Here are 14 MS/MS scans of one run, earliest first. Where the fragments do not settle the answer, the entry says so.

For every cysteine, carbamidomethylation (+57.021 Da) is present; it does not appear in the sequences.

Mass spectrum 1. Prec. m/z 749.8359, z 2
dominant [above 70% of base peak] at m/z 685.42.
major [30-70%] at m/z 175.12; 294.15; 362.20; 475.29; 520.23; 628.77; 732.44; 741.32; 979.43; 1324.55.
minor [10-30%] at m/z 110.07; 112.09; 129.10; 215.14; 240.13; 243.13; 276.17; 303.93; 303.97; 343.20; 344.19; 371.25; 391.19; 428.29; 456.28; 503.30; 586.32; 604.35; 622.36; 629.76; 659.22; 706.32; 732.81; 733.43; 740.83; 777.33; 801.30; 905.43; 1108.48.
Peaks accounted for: [(175.12, "y1"), (520.23, "y4"), (979.43, "b9"), (628.77, "y11^2"), (741.32, "precursor-NH3^2"), (1324.55, "b12"), (391.19, "y3"), (740.83, "precursor-H2O^2"), (905.43, "y8"), (777.33, "y7"), (215.14, "a2"), (1108.48, "b10"), (243.13, "b2"), (112.09, "imm. R-NH3")]
Proposed sequence: LEEAEKAADESER plus a sodium ion in place of a proton (+21.982 Da), site not determined
ID confidence: 0.90
Other candidates: none close
Observed mass: 1497.657 Da

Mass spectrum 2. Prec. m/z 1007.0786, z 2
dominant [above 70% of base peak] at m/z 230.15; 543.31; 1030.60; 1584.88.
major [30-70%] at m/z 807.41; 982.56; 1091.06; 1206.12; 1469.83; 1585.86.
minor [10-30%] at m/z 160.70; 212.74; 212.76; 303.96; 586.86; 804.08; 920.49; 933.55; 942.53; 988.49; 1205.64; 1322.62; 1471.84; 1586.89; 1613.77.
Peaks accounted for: [(1030.60, "y10"), (230.15, "internal-TK"), (1584.88, "y15"), (543.31, "y5"), (982.56, "b9"), (1469.83, "b14"), (933.55, "y9")]
Proposed sequence: VVTKPKEEAPPPPVPEVAK selected as M+1
ID confidence: 0.60
Other candidates: none close
Observed mass: 2012.143 Da (M+1 peak)

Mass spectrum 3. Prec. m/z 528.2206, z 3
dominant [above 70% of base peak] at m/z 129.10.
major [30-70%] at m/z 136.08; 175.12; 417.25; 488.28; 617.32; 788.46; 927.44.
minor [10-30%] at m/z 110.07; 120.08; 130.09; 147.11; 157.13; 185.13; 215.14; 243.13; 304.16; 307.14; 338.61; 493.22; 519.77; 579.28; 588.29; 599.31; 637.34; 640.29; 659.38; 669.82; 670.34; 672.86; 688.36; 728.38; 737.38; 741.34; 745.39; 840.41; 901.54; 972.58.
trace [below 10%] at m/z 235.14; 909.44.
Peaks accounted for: [(488.28, "y4"), (136.08, "imm. Y"), (175.12, "y1"), (617.32, "y5"), (417.25, "y3"), (599.31, "y5-H2O"), (304.16, "y2"), (745.39, "y7"), (688.36, "y6"), (110.07, "imm. H")]
Proposed sequence: IGGHGAEYGAEALER with an iron(III) ion in place of three protons (+52.911 Da); the site is not settled
ID confidence: 0.90
Other candidates: none close
Observed mass: 1581.640 Da

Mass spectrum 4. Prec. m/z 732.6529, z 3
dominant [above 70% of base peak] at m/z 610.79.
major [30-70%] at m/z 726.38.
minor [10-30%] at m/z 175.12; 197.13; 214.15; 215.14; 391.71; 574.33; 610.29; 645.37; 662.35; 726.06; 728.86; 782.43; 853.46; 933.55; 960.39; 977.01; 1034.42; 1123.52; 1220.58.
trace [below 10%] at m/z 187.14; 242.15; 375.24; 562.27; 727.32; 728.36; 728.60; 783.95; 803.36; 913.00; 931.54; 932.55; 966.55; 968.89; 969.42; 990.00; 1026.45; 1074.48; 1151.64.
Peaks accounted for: [(175.12, "y1"), (960.39, "y16-NH3^2"), (1034.42, "y17^2"), (968.89, "y16^2")]
Proposed sequence: KMEGDLNEMEIQLNHSNR with a calcium ion in place of two protons (+37.947 Da) (unlocalised)
ID confidence: 0.40
Other candidates: none close
Observed mass: 2194.937 Da

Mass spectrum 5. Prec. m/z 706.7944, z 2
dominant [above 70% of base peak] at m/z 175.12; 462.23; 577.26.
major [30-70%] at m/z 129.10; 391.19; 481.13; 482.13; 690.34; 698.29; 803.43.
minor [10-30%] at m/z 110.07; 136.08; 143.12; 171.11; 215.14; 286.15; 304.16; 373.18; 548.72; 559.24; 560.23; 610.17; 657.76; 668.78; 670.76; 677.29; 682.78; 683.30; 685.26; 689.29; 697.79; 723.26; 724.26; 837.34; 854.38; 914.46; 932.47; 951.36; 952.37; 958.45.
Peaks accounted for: [(577.26, "y5"), (175.12, "y1"), (462.23, "y4"), (391.19, "y3"), (690.34, "y6"), (803.43, "y7"), (481.13, "b4"), (697.79, "precursor-H2O^2"), (610.17, "b5"), (171.11, "b2"), (286.15, "y2-H2O"), (560.23, "y5-NH3"), (914.46, "y8-H2O"), (932.47, "y8"), (304.16, "y2"), (143.12, "a2"), (951.36, "b8"), (373.18, "y3-H2O"), (559.24, "y5-H2O")]
Proposed sequence: VAEQELLDASER with an iron(III) ion in place of three protons (+52.911 Da); the site is not settled
ID confidence: 0.90
Other candidates: none close
Observed mass: 1411.574 Da

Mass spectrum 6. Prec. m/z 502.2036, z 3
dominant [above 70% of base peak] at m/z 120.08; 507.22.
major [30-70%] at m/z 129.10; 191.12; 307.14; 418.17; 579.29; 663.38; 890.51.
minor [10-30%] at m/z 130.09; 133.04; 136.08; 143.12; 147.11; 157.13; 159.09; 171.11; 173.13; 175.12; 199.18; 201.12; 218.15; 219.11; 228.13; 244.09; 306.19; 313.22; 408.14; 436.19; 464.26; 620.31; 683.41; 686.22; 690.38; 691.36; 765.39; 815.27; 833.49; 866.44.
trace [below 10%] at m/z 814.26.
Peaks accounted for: [(120.08, "imm. F"), (507.22, "y4"), (307.14, "y2"), (191.12, "a2"), (129.10, "y1-H2O"), (418.17, "y3-H2O"), (147.11, "y1"), (143.12, "internal-LG-CO"), (171.11, "internal-LG"), (130.09, "y1-NH3"), (620.31, "y5"), (219.11, "b2"), (133.04, "imm. C(cam)"), (436.19, "y3"), (814.26, "b7")]
Proposed sequence: AFNELGEALAECK + an iron(III) ion in place of three protons (+52.911 Da) (site open)
ID confidence: 0.90
Other candidates: none close
Observed mass: 1503.589 Da

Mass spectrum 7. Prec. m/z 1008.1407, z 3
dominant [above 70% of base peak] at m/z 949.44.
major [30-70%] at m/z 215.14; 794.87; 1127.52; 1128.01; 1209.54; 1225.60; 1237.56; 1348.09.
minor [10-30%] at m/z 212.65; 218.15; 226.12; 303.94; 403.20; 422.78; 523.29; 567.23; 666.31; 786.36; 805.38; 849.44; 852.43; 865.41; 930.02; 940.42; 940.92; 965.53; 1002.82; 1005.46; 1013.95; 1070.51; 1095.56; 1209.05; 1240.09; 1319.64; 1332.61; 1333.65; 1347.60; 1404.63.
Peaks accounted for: [(949.44, "y17^2"), (215.14, "b2"), (1237.56, "y22^2"), (1127.52, "y20^2"), (1209.54, "y21^2 M+1"), (1348.09, "y24^2 M+1"), (794.87, "y14^2"), (940.92, "y17-NH3^2"), (1013.95, "y18^2"), (1070.51, "y19^2"), (805.38, "y7"), (786.36, "y14-NH3^2"), (1005.46, "y18-NH3^2"), (403.20, "y7^2"), (1209.05, "y21^2"), (666.31, "y12^2"), (1347.60, "y24^2"), (940.42, "y17-H2O^2"), (865.41, "b8-NH3")]
Proposed sequence: TLLGYGYNIEPPDQEPSQVDSQSRGDR selected as M+1
ID confidence: 0.40
Other candidates: TLLGYGYN[Deamidated]IEPPDQEPSQVDSQSRGDR (prob. 0.30)
A deamidated peptide is hard to tell from a heavier isotope of the unmodified one.
Observed mass: 3021.400 Da (M+1 peak)

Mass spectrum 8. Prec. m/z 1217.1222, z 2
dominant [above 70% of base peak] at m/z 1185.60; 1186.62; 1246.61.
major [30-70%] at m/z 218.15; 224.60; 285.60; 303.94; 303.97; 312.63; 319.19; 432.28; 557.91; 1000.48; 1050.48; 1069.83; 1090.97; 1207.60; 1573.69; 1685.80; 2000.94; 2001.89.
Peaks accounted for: [(1186.62, "y11"), (1246.61, "b10"), (1207.60, "precursor-H2O^2"), (218.15, "y2")]
Proposed sequence: YIEHNARTFNEPESVIARSAK selected as M+1
ID confidence: 0.45
Other candidates: none close
Observed mass: 2432.230 Da (M+1 peak)

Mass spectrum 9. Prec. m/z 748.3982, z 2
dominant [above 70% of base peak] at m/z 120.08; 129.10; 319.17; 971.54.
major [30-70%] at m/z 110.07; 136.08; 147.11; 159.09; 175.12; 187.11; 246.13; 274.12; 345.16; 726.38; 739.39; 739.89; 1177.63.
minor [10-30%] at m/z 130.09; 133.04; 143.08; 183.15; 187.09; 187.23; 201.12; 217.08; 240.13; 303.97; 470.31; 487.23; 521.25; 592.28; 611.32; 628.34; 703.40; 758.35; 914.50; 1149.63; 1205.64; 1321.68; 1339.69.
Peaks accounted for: none
Proposed sequence: no reliable match
Observed mass: 1494.782 Da

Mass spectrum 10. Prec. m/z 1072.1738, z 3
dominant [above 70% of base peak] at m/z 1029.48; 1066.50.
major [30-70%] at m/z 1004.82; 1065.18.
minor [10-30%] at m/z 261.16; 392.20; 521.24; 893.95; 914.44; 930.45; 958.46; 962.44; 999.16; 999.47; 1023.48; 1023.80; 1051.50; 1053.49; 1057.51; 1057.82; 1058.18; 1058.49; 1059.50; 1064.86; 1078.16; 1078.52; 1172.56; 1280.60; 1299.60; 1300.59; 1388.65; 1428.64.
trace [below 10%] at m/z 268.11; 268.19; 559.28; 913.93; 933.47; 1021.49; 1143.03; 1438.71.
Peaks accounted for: none
Proposed sequence: unassigned
Observed mass: 3213.500 Da

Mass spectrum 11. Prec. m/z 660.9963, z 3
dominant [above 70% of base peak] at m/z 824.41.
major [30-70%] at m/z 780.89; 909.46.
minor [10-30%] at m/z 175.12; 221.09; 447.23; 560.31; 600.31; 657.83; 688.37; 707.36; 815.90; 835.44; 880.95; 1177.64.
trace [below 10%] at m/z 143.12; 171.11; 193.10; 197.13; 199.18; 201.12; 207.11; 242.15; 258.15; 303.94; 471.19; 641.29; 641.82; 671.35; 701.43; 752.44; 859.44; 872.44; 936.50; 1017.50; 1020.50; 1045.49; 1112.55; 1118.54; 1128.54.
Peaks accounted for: [(824.41, "y15^2"), (909.46, "y17^2"), (780.89, "y14^2"), (707.36, "y13^2"), (560.31, "y5"), (447.23, "y4"), (688.37, "y6"), (221.09, "b2"), (657.83, "y12^2"), (880.95, "y16^2"), (175.12, "y1"), (835.44, "y7"), (815.90, "y15-NH3^2"), (1177.64, "y11"), (143.12, "internal-GI-CO"), (1045.49, "b10"), (471.19, "internal-SFVD[Cation:Na]"), (242.15, "internal-QI"), (671.35, "y6-NH3"), (1128.54, "b11-H2O"), (201.12, "internal-IS"), (1017.50, "a10"), (171.11, "internal-GI"), (258.15, "internal-GIS"), (193.10, "a2"), (872.44, "y16-NH3^2")]
Proposed sequence: YGISFVDGLATFQISNAR + a sodium ion in place of a proton (+21.982 Da) (site open)
ID confidence: 0.90
Other candidates: none close
Observed mass: 1979.967 Da

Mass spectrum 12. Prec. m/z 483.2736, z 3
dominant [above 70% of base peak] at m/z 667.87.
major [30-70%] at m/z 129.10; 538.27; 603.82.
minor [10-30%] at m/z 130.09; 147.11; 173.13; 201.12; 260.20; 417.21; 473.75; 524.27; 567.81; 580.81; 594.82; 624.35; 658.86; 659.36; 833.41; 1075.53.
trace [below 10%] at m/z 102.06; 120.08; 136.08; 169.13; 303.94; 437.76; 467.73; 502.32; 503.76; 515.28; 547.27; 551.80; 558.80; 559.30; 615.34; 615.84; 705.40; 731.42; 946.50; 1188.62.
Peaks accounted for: [(667.87, "y12^2"), (129.10, "y1-H2O"), (659.36, "y12-NH3^2"), (658.86, "y12-H2O^2"), (130.09, "y1-NH3"), (147.11, "y1"), (567.81, "y10^2"), (173.13, "a2"), (624.35, "y11^2"), (1075.53, "b10"), (260.20, "y2"), (201.12, "b2"), (946.50, "b9"), (559.30, "y10-H2O^2 M+1"), (558.80, "y10-H2O^2"), (615.34, "y11-H2O^2"), (1188.62, "b11"), (102.06, "imm. E"), (502.32, "y4"), (615.84, "y11-NH3^2")]
Proposed sequence: ISLPVIGLDELLK and a calcium ion in place of two protons (+37.947 Da), position not fixed by the fragments
ID confidence: 0.90
Other candidates: none close
Observed mass: 1446.799 Da

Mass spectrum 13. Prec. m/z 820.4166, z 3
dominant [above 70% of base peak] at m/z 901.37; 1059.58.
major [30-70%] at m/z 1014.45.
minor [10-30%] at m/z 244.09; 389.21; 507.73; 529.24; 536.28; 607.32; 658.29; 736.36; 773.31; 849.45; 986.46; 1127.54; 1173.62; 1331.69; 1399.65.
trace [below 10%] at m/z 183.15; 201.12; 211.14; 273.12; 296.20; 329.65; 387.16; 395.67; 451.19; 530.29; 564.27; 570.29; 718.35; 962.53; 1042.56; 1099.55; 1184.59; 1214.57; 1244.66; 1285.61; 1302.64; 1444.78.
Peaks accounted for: none
Proposed sequence: none found
Observed mass: 2458.228 Da

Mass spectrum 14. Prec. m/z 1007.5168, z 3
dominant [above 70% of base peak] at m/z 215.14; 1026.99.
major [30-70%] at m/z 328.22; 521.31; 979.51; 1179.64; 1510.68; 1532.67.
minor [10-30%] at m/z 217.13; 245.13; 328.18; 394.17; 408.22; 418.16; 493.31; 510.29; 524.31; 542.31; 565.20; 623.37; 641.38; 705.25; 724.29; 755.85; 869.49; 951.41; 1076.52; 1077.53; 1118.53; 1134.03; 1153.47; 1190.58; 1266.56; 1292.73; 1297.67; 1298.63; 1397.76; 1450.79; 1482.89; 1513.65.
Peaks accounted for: none
Proposed sequence: no reliable match
Observed mass: 3019.529 Da

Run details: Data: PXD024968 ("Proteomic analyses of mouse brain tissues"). The sample under study is from Mus musculus. Protease: trypsin. Setup: Q Exactive HF, HCD.